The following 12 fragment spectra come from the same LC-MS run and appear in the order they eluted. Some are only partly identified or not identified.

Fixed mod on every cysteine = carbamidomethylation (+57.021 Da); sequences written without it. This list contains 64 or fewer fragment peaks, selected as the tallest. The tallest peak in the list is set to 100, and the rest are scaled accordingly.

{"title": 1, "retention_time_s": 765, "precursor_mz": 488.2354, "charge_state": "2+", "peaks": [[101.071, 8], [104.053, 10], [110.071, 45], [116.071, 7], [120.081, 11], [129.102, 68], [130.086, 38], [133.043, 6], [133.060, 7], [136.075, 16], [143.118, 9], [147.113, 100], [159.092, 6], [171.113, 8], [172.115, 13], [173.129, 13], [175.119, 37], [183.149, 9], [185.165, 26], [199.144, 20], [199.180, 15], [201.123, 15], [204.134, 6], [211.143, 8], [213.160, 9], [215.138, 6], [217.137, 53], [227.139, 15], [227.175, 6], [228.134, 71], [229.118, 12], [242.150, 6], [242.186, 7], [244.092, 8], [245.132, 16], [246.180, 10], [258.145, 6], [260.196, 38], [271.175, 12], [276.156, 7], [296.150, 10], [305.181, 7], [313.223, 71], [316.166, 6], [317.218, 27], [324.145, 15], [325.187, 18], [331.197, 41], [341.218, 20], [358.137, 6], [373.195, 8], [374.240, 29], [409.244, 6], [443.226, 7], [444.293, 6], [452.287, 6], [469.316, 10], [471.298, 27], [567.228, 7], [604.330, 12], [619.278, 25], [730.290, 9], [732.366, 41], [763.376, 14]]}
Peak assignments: 101.071 imm Q, 110.071 imm H, 129.102 y1-H2O, 130.086 y1-NH3, 136.075 imm Y, 147.113 y1, 159.092 imm W, 246.180 y2, 296.150 a2, 324.145 b2, 409.244 y3, 567.228 b4, 730.290 b5
What it could be:
1. HWQN(deam)YVK: 90%
Modified residues: deamidation on N4
Chemical formula: C46H62N12O12
Cleavages seen: 4 of 6
Order taken from the database: H1-W2, Q3-N4

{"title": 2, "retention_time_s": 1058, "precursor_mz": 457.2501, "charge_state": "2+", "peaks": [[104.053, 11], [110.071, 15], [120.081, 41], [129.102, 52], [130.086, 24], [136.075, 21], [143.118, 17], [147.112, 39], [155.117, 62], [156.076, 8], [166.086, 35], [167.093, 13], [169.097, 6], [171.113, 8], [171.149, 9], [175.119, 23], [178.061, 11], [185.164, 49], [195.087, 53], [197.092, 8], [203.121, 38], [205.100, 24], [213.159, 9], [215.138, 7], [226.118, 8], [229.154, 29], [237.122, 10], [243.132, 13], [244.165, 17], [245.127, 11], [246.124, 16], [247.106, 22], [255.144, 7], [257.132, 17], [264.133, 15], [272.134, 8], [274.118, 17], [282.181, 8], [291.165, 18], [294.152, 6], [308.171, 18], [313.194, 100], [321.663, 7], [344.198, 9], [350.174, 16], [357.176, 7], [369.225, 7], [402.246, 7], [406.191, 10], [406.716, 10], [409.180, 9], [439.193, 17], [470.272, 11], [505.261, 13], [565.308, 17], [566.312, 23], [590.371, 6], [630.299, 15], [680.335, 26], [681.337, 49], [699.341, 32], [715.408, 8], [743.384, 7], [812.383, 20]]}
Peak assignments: 143.118 a2, 171.113 b2, 175.119 y1, 255.144 y2-NH3, 369.225 y3, 470.272 y4, 630.299 y5, 743.384 y6
What it could be:
1. GIICTPPR: 80%
2. something else: 20%

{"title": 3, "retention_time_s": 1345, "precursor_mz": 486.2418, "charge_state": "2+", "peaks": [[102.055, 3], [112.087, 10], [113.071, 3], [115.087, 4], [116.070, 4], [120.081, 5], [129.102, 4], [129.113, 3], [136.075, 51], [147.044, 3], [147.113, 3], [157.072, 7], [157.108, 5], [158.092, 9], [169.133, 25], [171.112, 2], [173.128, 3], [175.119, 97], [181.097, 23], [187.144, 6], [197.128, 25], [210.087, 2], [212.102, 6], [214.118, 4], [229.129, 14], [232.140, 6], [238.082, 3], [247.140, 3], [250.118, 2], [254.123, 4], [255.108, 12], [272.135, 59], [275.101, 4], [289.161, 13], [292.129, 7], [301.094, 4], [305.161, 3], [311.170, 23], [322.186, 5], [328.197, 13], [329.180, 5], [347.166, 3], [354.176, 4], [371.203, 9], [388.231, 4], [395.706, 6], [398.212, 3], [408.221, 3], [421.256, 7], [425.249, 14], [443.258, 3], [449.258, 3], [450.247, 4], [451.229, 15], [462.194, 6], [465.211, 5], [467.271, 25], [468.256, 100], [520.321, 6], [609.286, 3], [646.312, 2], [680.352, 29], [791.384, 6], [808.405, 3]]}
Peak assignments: 112.087 imm R-NH3, 120.081 imm F, 129.113 imm R, 136.075 imm Y, 157.108 y1-H2O, 158.092 y1-NH3, 175.119 y1, 275.101 b2-NH3, 292.129 b2, 305.161 y2-NH3, 322.186 y2, 421.256 y3, 520.321 y4, 680.352 y5, 791.384 y6-NH3, 808.405 y6
What it could be:
1. YQCVVFR: 99%
Modified residues: only the fixed ones
Chemical formula: C44H66N12O11S
Cleavages seen: 6 of 6
Order taken from the database: none

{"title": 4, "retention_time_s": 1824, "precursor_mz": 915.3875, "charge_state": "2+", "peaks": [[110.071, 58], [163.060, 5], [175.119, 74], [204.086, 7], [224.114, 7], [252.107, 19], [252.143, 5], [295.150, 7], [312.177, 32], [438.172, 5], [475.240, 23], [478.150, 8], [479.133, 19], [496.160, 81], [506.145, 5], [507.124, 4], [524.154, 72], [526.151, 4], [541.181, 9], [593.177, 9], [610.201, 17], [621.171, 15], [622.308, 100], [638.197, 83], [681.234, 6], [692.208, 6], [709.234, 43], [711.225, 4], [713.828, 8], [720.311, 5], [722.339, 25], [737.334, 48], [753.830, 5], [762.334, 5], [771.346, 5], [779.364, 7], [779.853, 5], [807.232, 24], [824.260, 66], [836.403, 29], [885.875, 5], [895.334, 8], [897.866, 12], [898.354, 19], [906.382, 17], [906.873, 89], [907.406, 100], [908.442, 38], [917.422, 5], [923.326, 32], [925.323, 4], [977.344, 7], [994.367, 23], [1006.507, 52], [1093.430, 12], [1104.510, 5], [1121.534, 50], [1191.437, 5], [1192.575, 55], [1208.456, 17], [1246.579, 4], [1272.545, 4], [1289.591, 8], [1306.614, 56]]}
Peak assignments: 110.071 imm H, 175.119 y1, 224.114 HN-CO internal, 252.107 HN internal, 295.150 y2-NH3, 312.177 y2, 438.172 HNAD internal, 475.240 y3, 496.160 a4, 506.145 b4-H2O, 507.124 b4-NH3, 524.154 b4, 610.201 a5, 621.171 b5-NH3, 622.308 y4, 638.197 b5, 692.208 b6-NH3, 709.234 b6, 713.828 y12-NH3^2, 720.311 y5-NH3, 722.339 y12^2, 737.334 y5, 762.334 y13-NH3^2, 807.232 b7-NH3, 824.260 b7, 836.403 y6, 895.334 a8, 906.382 parent-H2O^2, 906.873 parent-NH3^2, 923.326 b8, 977.344 b9-NH3, 994.367 b9, 1006.507 y8, 1093.430 b10, 1104.510 y9-NH3, 1121.534 y9, 1191.437 b11-NH3, 1192.575 y10, 1208.456 b11, 1289.591 y11-NH3, 1306.614 y11
What it could be:
1. CEN(-nh3)HNADVAVDFYHR: 70%
2. something else: 30%

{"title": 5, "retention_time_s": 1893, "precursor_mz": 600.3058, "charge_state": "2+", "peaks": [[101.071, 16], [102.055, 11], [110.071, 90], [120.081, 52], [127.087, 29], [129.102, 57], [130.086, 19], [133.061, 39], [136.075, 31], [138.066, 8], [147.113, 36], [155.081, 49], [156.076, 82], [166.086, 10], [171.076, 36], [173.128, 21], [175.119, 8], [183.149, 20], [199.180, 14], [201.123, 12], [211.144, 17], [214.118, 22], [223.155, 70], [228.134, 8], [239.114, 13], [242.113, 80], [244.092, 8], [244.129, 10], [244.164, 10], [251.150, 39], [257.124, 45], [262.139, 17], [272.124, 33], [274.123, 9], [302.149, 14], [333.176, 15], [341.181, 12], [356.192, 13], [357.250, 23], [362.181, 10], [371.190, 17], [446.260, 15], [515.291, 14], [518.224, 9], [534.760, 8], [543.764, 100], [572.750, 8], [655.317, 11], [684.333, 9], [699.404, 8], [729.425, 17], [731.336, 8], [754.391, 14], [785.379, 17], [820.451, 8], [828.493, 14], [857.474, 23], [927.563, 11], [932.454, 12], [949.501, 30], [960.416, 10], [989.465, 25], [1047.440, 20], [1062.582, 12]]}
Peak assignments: 110.071 imm H, 120.081 imm F, 138.066 y1-H2O, 156.076 y1, 183.149 a2, 211.144 b2, 239.114 y2-H2O, 257.124 y2, 302.149 PGF internal, 356.192 y3, 518.224 PGFTD internal, 534.760 y10-H2O^2, 543.764 y10^2, 684.333 y6, 785.379 y7, 932.454 y8, 989.465 y9
What it could be:
1. IPGFTDNVVTH: 99%
Modified residues: none
Chemical formula: C54H82N14O17
Cleavages seen: 8 of 10
Source protein: Mitochondrial uncoupling protein 1 (PUMP1, O81845)
Cleavage: one end was not made by the enzyme
Order taken from the database: D6-V8

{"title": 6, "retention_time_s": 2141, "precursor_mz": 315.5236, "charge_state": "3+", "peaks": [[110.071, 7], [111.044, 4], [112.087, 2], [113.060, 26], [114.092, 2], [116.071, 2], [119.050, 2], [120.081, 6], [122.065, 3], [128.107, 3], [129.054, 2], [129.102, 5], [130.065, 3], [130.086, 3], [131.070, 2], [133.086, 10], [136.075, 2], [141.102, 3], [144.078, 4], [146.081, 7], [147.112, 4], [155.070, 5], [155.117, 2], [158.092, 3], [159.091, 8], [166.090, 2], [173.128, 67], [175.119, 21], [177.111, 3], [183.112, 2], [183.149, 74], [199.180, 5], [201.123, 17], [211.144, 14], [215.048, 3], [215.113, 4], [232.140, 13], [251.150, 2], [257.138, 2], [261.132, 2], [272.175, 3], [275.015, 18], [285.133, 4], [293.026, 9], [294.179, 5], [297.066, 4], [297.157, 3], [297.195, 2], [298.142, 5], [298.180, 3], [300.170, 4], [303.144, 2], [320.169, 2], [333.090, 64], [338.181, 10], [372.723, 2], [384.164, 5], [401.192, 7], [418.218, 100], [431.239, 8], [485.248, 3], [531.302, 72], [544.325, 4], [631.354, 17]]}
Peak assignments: 110.071 imm H, 120.081 imm F, 129.102 y1-H2O, 130.086 y1-NH3, 147.112 y1, 173.128 a2, 183.112 b2-H2O, 201.123 b2, 294.179 y2, 320.169 SLH-H2O internal, 338.181 SLH internal, 372.723 y6^2, 431.239 y3, 485.248 SLHF internal, 544.325 y4, 631.354 y5
What it could be:
1. SLISLHFK: 95%
Modified residues: none
Chemical formula: C45H73N11O11
Cleavages seen: 6 of 7
Source protein: Protein mago nashi homolog (MAGO, O23676)
Cleavage: one end was not made by the enzyme
Order taken from the database: S1-L2

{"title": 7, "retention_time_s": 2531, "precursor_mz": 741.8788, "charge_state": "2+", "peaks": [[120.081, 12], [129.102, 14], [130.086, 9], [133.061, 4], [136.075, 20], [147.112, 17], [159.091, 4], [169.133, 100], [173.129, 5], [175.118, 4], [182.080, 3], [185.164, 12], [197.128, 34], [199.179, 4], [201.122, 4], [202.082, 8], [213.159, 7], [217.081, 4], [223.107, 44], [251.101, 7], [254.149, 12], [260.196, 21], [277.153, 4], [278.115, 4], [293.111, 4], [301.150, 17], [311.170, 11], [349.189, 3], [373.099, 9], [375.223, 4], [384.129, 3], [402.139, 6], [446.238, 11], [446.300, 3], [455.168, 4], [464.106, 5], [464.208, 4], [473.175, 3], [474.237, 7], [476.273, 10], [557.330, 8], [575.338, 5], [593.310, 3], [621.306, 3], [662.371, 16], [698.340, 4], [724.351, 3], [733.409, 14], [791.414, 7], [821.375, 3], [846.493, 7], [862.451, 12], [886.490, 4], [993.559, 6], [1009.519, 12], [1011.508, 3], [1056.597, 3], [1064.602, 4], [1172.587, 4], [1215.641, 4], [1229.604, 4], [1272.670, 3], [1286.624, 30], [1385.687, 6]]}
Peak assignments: 120.081 imm F, 129.102 y1-H2O, 130.086 y1-NH3, 136.075 imm Y, 147.112 y1, 169.133 a2, 173.129 VT-CO internal, 197.128 b2, 201.122 VT internal, 217.081 ES internal, 254.149 b3, 260.196 y2, 278.115 GGY internal, 311.170 b4, 375.223 y3, 446.238 a5, 474.237 b5, 476.273 y4, 557.330 y5-H2O, 575.338 y5, 593.310 a6, 621.306 b6, 662.371 y6, 791.414 y7, 821.375 b8, 862.451 y8, 1009.519 y9, 1172.587 y10, 1229.604 y11, 1286.624 y12, 1385.687 y13
What it could be:
1. PVGGYFAESVTDLK: 99%
Modified residues: none
Chemical formula: C68H103N15O22
Cleavages seen: 13 of 13
Order taken from the database: none

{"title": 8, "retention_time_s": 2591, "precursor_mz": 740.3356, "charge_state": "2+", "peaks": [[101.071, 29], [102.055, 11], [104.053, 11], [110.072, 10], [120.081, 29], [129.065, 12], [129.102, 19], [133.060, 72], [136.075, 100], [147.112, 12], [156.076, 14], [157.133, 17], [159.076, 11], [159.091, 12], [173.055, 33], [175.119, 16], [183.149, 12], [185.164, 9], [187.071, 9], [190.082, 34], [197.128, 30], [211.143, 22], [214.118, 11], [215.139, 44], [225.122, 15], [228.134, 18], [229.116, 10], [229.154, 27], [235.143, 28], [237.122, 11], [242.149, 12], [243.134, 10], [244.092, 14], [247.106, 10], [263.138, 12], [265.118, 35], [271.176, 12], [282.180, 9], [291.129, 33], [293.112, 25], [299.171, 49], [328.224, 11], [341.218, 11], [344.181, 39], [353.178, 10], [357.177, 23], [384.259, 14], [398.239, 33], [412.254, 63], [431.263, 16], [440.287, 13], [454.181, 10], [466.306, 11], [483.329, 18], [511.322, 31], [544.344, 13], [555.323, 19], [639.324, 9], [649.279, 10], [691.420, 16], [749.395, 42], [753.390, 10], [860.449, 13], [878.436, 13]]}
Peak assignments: 102.055 imm E, 133.060 y1, 136.075 imm Y, 173.055 y2-NH3, 190.082 y2, 265.118 a2, 291.129 y3, 293.112 b2, 357.177 ELN internal, 649.279 b5
What it could be:
1. YELNEIYTYTGN: 65%
2. something else: 35%

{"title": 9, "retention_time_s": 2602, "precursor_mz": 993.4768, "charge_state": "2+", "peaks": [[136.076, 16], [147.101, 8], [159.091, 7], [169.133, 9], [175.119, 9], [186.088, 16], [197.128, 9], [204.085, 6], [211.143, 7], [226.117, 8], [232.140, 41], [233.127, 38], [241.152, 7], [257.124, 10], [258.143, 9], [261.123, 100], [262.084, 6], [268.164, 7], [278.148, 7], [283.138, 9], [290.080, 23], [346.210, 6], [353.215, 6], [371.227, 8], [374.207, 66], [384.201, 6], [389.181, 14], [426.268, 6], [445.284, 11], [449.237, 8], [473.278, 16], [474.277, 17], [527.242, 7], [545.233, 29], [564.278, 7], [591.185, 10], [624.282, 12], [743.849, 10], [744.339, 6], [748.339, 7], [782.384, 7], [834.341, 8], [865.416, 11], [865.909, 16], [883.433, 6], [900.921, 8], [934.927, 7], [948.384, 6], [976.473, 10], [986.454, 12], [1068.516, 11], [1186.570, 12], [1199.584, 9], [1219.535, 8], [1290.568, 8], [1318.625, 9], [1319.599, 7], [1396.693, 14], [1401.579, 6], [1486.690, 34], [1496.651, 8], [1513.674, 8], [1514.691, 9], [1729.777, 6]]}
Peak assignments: 136.076 imm Y, 159.091 imm W, 175.119 y1, 186.088 b2, 226.117 PAG internal, 257.124 b3, 564.278 y5, 743.849 y13-H2O^2, 744.339 y13-NH3^2, 782.384 y7, 865.416 y16^2, 883.433 y8, 900.921 y17^2, 1068.516 y10, 1318.625 y12, 1486.690 y13-H2O, 1729.777 y16
What it could be:
1. NAAPAGWSYGQTFAGGQFR: 60%
2. something else: 40%

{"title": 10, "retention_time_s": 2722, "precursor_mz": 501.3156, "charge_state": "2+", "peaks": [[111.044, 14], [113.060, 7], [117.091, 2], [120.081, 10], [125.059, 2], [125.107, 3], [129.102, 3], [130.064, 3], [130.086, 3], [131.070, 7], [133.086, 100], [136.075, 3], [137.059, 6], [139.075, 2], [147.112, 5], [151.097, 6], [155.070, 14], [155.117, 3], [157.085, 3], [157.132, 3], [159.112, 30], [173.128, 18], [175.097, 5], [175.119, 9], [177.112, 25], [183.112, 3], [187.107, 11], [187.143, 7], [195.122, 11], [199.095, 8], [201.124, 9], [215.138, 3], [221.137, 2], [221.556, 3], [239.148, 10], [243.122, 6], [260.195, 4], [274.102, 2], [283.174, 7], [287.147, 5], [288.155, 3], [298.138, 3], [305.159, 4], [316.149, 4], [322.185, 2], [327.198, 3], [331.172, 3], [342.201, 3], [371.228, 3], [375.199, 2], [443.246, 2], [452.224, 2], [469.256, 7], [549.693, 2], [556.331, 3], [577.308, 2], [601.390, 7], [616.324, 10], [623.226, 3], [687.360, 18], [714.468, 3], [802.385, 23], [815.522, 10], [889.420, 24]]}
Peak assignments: 129.102 y1-H2O, 130.086 y1-NH3, 147.112 y1, 159.112 a2, 187.107 b2, 260.195 y2, 288.155 b3, 601.390 y5, 714.468 y6, 815.522 y7
What it could be:
1. SVTIVELIK: 70%
2. something else: 30%

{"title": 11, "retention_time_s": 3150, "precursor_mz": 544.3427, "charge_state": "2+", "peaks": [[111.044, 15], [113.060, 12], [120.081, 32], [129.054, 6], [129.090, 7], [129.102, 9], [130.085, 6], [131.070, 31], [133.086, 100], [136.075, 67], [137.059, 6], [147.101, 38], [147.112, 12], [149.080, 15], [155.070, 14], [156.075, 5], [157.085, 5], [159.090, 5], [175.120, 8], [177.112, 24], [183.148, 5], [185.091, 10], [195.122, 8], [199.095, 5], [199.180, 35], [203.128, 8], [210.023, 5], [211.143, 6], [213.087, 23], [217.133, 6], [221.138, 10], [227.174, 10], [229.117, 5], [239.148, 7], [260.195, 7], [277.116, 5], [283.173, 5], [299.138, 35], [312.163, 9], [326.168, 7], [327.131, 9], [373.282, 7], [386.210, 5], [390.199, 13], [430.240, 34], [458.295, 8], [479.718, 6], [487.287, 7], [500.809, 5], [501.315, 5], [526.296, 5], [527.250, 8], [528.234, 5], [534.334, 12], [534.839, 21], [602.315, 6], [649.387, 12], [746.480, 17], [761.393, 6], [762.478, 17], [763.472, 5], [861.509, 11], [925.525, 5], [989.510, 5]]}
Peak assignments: 129.102 y1-H2O, 130.085 y1-NH3, 136.075 imm Y, 147.112 y1, 199.180 a2, 227.174 b2, 260.195 y2, 326.168 LDP internal, 373.282 y3, 487.287 PLYL internal, 534.334 b5-H2O, 746.480 y6, 861.509 y7
What it could be:
1. ILDPLYLIK: 75%
2. something else: 25%

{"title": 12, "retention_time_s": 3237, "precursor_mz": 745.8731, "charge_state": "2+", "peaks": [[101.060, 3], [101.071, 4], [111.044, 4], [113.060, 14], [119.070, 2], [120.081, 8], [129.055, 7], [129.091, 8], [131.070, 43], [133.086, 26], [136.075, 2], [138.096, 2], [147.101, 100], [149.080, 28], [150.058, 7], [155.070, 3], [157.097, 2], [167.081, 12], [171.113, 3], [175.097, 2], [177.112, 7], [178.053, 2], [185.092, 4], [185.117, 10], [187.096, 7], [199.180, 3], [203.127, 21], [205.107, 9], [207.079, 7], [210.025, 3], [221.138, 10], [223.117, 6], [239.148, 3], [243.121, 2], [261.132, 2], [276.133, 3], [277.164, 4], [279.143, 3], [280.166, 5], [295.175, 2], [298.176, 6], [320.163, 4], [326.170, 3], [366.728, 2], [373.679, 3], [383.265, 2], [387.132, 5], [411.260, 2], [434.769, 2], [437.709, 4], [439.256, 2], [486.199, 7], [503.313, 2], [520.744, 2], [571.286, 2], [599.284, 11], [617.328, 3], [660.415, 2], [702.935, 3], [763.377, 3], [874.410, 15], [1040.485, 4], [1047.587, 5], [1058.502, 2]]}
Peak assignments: 101.071 imm Q, 120.081 imm F, 150.058 y1, 207.079 y2, 320.163 y3, 387.132 b3, 486.199 b4, 571.286 a5, 599.284 b5, 617.328 y6, 874.410 b7, 1040.485 b9-H2O, 1058.502 b9
What it could be:
1. CPEVLFQPSLIGM: 90%
Modified residues: only the fixed ones
Chemical formula: C67H107N15O19S2
Cleavages seen: 8 of 12
Cleavage: one end was not made by the enzyme
Order taken from the database: C1-E3, F6-Q7, P8-S9

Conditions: Organism: Arabidopsis thaliana. Conditions of this sample: material: anthers; time: flower stage 12-15; genotype: QQS overexpression (35S:QQS-GFP); extract: anti-GFP immunoprecipitation. Digestion of the proteins employed trypsin. The instrument in this experiment was LTQ; ions were fragmented by HCD.